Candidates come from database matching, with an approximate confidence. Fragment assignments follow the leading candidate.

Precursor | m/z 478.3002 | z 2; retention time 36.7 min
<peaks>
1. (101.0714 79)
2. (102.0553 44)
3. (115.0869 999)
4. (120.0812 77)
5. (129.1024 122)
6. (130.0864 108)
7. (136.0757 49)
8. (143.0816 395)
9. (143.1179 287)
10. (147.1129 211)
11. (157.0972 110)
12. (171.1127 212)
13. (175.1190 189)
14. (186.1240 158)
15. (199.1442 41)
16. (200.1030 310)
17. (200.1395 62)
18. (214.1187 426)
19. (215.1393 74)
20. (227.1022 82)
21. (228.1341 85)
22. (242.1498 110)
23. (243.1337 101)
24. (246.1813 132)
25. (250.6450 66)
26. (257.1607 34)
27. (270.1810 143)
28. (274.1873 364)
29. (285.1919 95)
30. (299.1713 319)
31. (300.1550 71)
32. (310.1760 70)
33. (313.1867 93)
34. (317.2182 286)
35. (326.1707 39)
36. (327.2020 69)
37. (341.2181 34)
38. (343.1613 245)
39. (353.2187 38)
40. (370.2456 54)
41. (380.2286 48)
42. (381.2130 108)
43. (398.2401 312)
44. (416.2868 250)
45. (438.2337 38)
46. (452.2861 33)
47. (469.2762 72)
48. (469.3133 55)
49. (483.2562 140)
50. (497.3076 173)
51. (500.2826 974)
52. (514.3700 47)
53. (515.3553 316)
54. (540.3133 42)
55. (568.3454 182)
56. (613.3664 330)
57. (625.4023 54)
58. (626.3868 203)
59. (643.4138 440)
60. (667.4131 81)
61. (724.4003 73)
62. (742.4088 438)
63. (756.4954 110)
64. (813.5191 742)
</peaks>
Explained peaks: 147.1129 y1 +K | 246.1813 y2 +V | 317.2182 y3 +A | 416.2868 y4 +V | 515.3553 y5 +V | 643.4138 y6 +Q | 756.4954 y7 +L | 813.5191 y8 +G | 143.0816 b1 +[Carbamyl]-V | 200.1030 b2 +G | 313.1867 b3 +L | 540.3133 b5 +QV | 129.1024 y1-H2O | 130.0864 y1-NH3 | 626.3868 y6-NH3 | 115.0869 a1 | 285.1919 a3 | 143.1179 int(GL-CO) | 171.1127 int(GL) | 199.1442 int(VV) | 200.1395 int(QV-CO) | 228.1341 int(QV) | 242.1498 int(LQ) | 270.1810 int(VVA) | 299.1713 int(GLQ) | 327.2020 int(QVV) | 341.2181 int(LQV) | 398.2401 int(GLQV) | 101.0714 immonium Q
Proposed peptides:
  [Carbamyl]-VGLQVVAVK 85%
Modifications: carbamylation on the N-terminus
Molecular formula: C43H78N12O12
Precursor mass error: -0.4 ppm
Explained intensity: 56%
Cleavages seen: 8 of 8
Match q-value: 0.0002
Protein match: 60 kDa heat shock protein, mitochondrial (Hspd1, P63038)
Location: 293-301
Protein's organism: Mus musculus
Order not shown by the fragments: none

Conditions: The sample analysed here came from Mus musculus. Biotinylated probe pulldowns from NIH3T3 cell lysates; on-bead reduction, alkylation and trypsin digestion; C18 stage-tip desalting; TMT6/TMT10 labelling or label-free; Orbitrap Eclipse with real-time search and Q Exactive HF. Conditions of this sample: strain: NIH3T3; material: cell lysate; extract: biotinylated 20(S)-hydroxycholesterol probe pulldown. Proteins were cut into peptides with trypsin. The fragmentation method was HCD.